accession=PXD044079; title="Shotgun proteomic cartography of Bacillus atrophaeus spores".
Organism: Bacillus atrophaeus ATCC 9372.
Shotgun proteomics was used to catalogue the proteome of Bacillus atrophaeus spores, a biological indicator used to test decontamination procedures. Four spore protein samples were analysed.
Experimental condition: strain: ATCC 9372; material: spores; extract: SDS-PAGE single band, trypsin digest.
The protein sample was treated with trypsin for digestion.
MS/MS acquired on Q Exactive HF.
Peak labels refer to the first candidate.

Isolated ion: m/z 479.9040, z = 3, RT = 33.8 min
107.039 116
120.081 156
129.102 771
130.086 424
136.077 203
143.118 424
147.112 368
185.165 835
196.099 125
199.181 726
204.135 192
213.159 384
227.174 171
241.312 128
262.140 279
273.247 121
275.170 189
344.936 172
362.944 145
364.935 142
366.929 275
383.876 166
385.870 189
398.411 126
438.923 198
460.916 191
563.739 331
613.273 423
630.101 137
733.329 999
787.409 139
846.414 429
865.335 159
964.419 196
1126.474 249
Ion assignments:
mz,ion
129.102,y_1-H2O
130.086,y_1-NH3
136.077,imm(Y)
147.112,y_1
185.165,a_2
213.159,b_2
262.140,y_2
563.739,y_10²⁺
613.273,y_11²⁺
1126.474,y_10
Rank 1: VLVGGSYDRNDDK
How sure: 0.90
PTMs: none
Formula: C60H96N18O23
Calculated monoisotopic mass: 1436.6896 Da
Mass error: +0.4 ppm
Source protein: Aldehyde dehydrogenase (BATR1942_20665, A0ABN3ZJD4)
Protein positions: 331-343
Protein's organism: Bacillus atrophaeus
Neutral mass: 1436.690 Da